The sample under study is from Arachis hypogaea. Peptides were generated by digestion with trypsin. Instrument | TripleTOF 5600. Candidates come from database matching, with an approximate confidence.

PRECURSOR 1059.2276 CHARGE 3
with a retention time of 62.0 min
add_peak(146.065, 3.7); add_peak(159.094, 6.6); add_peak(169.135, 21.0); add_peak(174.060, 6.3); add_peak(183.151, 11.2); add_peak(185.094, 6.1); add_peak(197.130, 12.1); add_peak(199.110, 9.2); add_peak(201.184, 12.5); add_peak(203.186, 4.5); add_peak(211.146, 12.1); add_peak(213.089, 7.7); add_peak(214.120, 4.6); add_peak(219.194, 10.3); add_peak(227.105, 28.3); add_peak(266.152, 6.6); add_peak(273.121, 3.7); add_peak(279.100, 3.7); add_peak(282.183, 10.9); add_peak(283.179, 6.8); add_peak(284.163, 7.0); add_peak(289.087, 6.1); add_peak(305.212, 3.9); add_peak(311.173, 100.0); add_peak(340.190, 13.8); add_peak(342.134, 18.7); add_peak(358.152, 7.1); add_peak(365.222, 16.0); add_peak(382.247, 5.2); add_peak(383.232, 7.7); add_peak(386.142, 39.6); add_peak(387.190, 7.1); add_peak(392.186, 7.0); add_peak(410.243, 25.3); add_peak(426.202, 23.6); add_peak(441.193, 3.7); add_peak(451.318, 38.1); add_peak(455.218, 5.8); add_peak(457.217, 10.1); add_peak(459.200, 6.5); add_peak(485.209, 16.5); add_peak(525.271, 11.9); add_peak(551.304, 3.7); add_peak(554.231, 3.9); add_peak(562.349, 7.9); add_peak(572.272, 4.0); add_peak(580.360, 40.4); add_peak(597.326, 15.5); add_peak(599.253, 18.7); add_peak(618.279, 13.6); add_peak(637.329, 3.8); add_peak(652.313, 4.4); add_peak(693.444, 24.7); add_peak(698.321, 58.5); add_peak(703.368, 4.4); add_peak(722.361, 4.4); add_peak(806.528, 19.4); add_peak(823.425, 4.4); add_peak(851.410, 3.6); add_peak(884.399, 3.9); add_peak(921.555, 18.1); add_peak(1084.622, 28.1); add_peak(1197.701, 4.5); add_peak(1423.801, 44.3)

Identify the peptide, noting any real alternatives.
{"(ac)-MDPVNVWGNTPLATVDPEIYDLIEK(itraq8)": "99%"}

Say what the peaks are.
a1 = 146.065, W immonium = 159.094, internal PV-CO = 169.135, b1 = 174.060, internal PL-CO = 183.151, internal DP-CO = 185.094, internal PV = 197.130, internal TP = 199.110, internal PL = 211.146, internal DP = 213.089, internal VN = 214.120, internal PE = 227.105, internal GNT = 273.121, internal YD = 279.100, internal PLA = 282.183, b2 = 289.087, whole tag = 305.212, internal PVN = 311.173, internal PEI = 340.190, internal WGN = 358.152, internal TPLA = 383.232, b3 = 386.142, internal ATVD = 387.190, internal PVNV = 410.243, internal DPVN = 426.202, y1 = 451.318, internal DPEI = 455.218, internal WGNT = 459.200, b4 = 485.209, y2-H2O = 562.349, y2 = 580.360, internal PLATVD = 597.326, b5 = 599.253, internal PEIYD = 618.279, y3 = 693.444, b6 = 698.321, y4 = 806.528, b7 = 884.399, y5 = 921.555, y6 = 1084.622, y7 = 1197.701, y9 = 1423.801

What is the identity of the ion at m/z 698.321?
For m/z 698.321, the assignment is b6: the first 6 residues (MDPVNV), charge 1+.